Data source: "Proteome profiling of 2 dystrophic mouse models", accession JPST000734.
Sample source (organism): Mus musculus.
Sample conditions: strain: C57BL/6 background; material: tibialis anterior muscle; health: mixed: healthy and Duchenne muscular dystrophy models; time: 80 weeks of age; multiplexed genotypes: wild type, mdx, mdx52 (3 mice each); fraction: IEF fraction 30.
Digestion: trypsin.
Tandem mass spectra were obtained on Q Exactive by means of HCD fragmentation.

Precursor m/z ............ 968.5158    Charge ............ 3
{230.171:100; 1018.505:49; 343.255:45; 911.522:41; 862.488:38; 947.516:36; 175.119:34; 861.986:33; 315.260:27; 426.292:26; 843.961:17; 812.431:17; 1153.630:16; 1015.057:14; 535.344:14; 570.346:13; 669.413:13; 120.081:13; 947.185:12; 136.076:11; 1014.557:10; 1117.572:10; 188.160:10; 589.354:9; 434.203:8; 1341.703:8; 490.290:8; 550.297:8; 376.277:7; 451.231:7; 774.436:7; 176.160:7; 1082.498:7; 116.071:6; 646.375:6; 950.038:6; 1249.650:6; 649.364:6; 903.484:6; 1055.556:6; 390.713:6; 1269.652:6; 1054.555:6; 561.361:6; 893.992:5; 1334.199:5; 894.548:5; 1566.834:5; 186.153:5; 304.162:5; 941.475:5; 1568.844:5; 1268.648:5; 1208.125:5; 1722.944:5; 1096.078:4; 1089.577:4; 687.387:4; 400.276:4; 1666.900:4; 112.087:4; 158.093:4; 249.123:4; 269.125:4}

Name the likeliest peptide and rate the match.
[+229.1629]-LM[+15.9949]YGQEDVPK[+229.1629]DVLEYVVFER
Confidence in the match: very strong, 99%
Close rivals: none

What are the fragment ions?
230.171  whole tag
1018.505  b7-CH4SO
343.255  b1
911.522  y13++
862.488  y12++ M+1
947.516  parent-CH4SO+++ M+1
175.119  y1
861.986  y12++
315.260  a1
426.292  b2-CH4SO
812.431  y6
1153.630  y9
570.346  int(PK[+229.1629]D)
669.413  int(DVPK[+229.1629])
120.081  imm. F
947.185  parent-CH4SO+++
136.076  imm. Y
1117.572  y17-NH3++
589.354  b3-CH4SO
434.203  y3-NH3
490.290  b2
550.297  y4
451.231  y3
774.436  b5-CH4SO
1082.498  b7
646.375  b4-CH4SO
649.364  y5
903.484  b6-CH4SO
1055.556  y8 M+1
1269.652  y10 M+1
1054.555  y8
304.162  y2
941.475  y7
1268.648  y10
112.087  imm. R-NH3
158.093  y1-NH3

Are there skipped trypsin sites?
1, C-terminal to K10.

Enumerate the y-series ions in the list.
y1, y2, y3, y4, y5, y6, y7, y8, y9, y10, y12 and y13.

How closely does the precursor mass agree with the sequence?
Calculation gives m/z 968.5137, hence an error of +2.2 ppm.

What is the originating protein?
Large ribosomal subunit protein mL45 (Mrpl45, Q9D0Q7), residues 231 to 250.